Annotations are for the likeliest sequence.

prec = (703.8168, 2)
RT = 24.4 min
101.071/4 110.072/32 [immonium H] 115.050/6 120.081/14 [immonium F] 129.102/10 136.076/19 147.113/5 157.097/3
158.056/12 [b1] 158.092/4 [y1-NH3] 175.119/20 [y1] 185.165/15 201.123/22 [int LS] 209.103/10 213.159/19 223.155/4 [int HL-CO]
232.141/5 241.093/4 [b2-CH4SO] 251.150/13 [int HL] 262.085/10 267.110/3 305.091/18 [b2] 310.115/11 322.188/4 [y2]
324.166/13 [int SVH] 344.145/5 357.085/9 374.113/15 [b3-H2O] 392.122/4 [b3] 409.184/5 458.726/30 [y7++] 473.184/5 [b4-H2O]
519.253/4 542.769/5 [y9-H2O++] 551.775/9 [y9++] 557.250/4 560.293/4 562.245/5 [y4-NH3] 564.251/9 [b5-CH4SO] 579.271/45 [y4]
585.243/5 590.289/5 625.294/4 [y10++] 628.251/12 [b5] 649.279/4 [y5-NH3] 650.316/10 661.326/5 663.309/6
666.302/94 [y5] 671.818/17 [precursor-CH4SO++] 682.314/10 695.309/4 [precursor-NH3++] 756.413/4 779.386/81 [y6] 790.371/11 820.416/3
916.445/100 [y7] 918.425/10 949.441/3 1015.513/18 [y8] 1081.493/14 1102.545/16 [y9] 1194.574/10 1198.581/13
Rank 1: [+43.0058]-NM[+15.9949]SVHLSPC[+57.0215]FR
Confidence: 0.90
Also possible: -
PTMs: carbamylation on the N-terminus, oxidation on M2 and carbamidomethylation on C9; Formula: C58H91N19O18S2; Calculated monoisotopic mass: 1405.6231 Da; Bond coverage: 9 of 10; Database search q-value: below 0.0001; Measured neutral mass: 1405.619 Da

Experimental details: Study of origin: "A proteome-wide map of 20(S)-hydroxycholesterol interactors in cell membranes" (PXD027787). Source species: Mus musculus. Sample details: strain: NIH3T3; material: cell lysate; extract: biotinylated 20(S)-hydroxycholesterol probe pulldown. The digestion used trypsin. Acquired with HCD fragmentation.